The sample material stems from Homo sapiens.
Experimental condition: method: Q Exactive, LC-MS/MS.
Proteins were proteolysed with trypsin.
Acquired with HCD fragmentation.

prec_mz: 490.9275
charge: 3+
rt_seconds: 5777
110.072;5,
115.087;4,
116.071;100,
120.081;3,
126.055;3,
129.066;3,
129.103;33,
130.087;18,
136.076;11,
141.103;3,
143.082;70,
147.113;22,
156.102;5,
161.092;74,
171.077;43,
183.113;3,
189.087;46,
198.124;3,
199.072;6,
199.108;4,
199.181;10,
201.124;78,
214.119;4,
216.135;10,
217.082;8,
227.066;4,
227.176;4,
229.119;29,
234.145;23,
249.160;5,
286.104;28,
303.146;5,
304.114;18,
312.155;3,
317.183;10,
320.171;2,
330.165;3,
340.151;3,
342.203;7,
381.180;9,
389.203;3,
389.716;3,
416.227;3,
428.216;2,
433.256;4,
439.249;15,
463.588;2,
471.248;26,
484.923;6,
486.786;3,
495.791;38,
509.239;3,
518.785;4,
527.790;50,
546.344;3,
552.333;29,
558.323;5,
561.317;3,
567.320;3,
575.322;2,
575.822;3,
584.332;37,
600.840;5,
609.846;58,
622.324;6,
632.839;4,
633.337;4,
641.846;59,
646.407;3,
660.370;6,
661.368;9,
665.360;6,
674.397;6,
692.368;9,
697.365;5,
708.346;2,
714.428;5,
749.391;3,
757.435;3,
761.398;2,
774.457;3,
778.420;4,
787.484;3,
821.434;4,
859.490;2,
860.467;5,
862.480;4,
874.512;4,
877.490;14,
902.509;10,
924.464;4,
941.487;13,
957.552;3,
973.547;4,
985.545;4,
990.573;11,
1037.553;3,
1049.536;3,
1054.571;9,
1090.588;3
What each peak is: y1-H2O 129.103 | y1-NH3 130.087 | immonium Y 136.076 | y1 147.113 | a2 161.092 | b2-H2O 171.077 | b2 189.087 | TD-H2O internal 199.072 | IL-CO internal 199.181 | DI-CO internal 201.124 | y2-H2O 216.135 | TD internal 217.082 | IL internal 227.176 | DI internal 229.119 | y2 234.145 | b3-H2O 286.104 | b3 304.114 | TDI-H2O internal 312.155 | y3-CH4SO 317.183 | YR internal 320.171 | TDI internal 330.165 | DIL internal 342.203 | y3 381.180 | y6++ 389.716 | LYR internal 433.256 | y7-CH4SO++ 439.249 | y7++ 471.248 | precursor-H2O+++ 484.923 | y8-CH4SO++ 495.791 | y4 509.239 | y8-H2O++ 518.785 | y8++ 527.790 | ILYR internal 546.344 | y9-CH4SO++ 552.333 | y5-CH4SO 558.323 | YRLQ internal 561.317 | y9-H2O++ 575.322 | y9-NH3++ 575.822 | y9++ 584.332 | y10-CH4SO++ 609.846 | y5 622.324 | y10-H2O++ 632.839 | y10-NH3++ 633.337 | y10++ 641.846 | y11-CH4SO++ 660.370 | y11++ 692.368 | y6-CH4SO 714.428 | y6-NH3 761.398 | y6 778.420 | y7-CH4SO 877.490 | y7-NH3 924.464 | y7 941.487 | y8-CH4SO 990.573 | y8-NH3 1037.553 | y8 1054.571 | b9 1090.588
Plausible peptides: {"STDILYRLQM[+15.9949]SK": "99%"}
Molecular formula: C63H107N17O21S
Share of listed intensity explained: 74%
Cleavages seen: 11 of 11
Precursor neutral mass: 1469.761 Da
Residues the ladder does not order: none